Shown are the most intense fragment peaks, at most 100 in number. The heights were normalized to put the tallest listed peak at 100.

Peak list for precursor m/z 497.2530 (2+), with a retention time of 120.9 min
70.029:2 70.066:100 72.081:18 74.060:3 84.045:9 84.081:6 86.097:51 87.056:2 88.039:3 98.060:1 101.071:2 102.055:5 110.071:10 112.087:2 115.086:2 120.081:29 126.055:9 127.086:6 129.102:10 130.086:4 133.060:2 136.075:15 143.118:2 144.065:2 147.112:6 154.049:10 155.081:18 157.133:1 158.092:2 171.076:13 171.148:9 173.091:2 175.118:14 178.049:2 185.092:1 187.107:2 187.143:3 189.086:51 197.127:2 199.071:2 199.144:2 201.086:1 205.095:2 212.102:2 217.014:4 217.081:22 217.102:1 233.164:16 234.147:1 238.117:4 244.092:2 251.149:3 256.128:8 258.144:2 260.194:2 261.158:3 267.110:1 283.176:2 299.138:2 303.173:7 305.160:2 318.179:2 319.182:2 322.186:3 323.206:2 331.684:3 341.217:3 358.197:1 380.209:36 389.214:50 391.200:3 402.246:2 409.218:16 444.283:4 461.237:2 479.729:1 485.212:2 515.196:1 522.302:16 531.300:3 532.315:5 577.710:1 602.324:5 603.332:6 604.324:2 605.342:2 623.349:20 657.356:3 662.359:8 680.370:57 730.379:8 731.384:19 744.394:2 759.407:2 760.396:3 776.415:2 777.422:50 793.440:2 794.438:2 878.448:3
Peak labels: 175.12 is y1; 322.19 is y2; 409.22 is y3; 522.30 is y4; 623.35 is y5; 680.37 is y6; 777.42 is y7; 389.21 is y7^2; 217.08 is b2; 158.09 is y1-NH3; 305.16 is y2-NH3; 605.34 is y5-H2O; 303.17 is y5-H2O^2; 662.36 is y6-H2O; 331.68 is y6-H2O^2; 759.41 is y7-H2O; 760.40 is y7-NH3; 380.21 is y7-H2O^2; 199.07 is b2-H2O; 189.09 is a2; 127.09 is internal PG-CO; 155.08 is internal PG; 238.12 is internal PGT-H2O; 256.13 is internal PGT; 70.07 is Imm-P; 74.06 is Imm-T; 84.05 is Imm-E-H2O; 86.10 is Imm-L/I; 102.06 is Imm-E; 112.09 is Imm-R-NH3; 120.08 is Imm-F
Interpretation: SEPGTLSFR
Match confidence: firm
Next best: -
PTMs: none
Formula: C43H68N12O15
Monoisotopic mass: 992.4927 Da
Precursor mass error: -1.3 ppm
Explained intensity: 68%
Bond coverage: 7 of 8
From protein: Neural cell adhesion molecule 1a isoform X1 (ncam1a, A0AB32TEP5)
Residues: 689-697
Protein's organism: Danio rerio
Neutral mass: 992.491 Da
Residues the ladder does not order: S1-E2

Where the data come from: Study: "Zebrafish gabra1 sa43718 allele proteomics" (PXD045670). The analysed material came from Danio rerio. Sample conditions: material: whole brain homogenate. The peptides result from digestion with trypsin. Spectra were acquired on Q Exactive.